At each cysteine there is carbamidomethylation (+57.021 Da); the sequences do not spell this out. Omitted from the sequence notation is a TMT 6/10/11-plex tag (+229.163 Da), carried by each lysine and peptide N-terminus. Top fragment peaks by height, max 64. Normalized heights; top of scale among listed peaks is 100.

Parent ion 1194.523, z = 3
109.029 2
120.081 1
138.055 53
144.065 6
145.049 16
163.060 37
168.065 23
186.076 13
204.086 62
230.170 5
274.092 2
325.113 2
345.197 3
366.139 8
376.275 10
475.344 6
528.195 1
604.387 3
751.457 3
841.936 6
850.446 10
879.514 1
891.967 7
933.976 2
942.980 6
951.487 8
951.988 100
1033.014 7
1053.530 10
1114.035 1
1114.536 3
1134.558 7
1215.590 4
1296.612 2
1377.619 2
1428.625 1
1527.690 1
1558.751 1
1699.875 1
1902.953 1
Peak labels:
376.275,y1 +K
475.344,y2 +V
604.387,y3 +E
751.457,y4 +F
879.514,y5 +Q
345.197,b1 +D
138.055,HexNAc fragment oxonium
144.065,HexNAc fragment oxonium
168.065,HexNAc-2H2O oxonium
186.076,HexNAc-H2O oxonium
204.086,HexNAc oxonium
274.092,NeuAc-H2O oxonium
366.139,HexHexNAc oxonium
528.195,Hex2HexNAc oxonium
850.446,Y0^2
951.988,Y1^2
1053.530,Y2^2
1134.558,Y3^2
1215.590,Y4^2
1296.612,Y5^2
120.081,Imm-F
230.170,tag ion
Top candidate: DSNSSTQFEVK with an N-glycan of about 1882 Da, composition not settled
Assignment confidence: high, 90%
Neutral mass: 3580.547 Da

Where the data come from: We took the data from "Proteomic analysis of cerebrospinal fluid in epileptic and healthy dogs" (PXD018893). Species of origin: Canis lupus familiaris. The sample: material: cerebrospinal fluid. Proteolytic enzyme: trypsin. Acquisition was done on Q Exactive Plus.